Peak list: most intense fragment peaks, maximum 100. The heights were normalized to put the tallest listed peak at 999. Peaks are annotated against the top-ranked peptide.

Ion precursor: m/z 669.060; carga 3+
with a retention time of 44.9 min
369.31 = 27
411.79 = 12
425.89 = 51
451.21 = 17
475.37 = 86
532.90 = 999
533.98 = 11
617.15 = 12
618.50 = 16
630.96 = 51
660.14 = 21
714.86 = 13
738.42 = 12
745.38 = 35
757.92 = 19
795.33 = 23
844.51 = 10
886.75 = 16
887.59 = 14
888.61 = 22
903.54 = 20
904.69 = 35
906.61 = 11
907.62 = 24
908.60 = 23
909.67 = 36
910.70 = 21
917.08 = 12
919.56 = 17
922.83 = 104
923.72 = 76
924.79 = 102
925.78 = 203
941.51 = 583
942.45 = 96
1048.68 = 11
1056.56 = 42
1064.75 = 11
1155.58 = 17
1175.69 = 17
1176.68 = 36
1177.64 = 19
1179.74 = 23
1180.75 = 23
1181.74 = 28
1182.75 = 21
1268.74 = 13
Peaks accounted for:
m/z 369.31: b_1 2+
m/z 425.89: b_2 2+
m/z 475.37: b_3 2+
m/z 532.90: b_4 2+
m/z 630.96: b_6 2+
m/z 745.38: y_9
m/z 941.51: y_11
m/z 942.45: y_11 13C
m/z 1056.56: y_12
Putative peptide: (+304.21)-K(+304.21)LVDPVAGSGGPGSR
Certainty: 99%
PTMs: a TMTpro tag on the N-terminus and a TMTpro tag on K1
Theoretical neutral mass: 2004.1613 Da
Cleavages seen: 5 of 14
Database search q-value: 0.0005
Source protein: CD2 antigen cytoplasmic tail-binding protein 2 (CD2BP2, O95400)
Location: 26-40
Protein's organism: Homo sapiens
Residues the ladder does not order: P5-V6, A7-R15

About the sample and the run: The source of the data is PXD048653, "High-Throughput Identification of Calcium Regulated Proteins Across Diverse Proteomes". In terms of species, the sample is from Homo sapiens. Digest: trypsin. Run on Orbitrap Eclipse, fragmented with CID. Expect fragment mass errors of up to 0.5 m/z.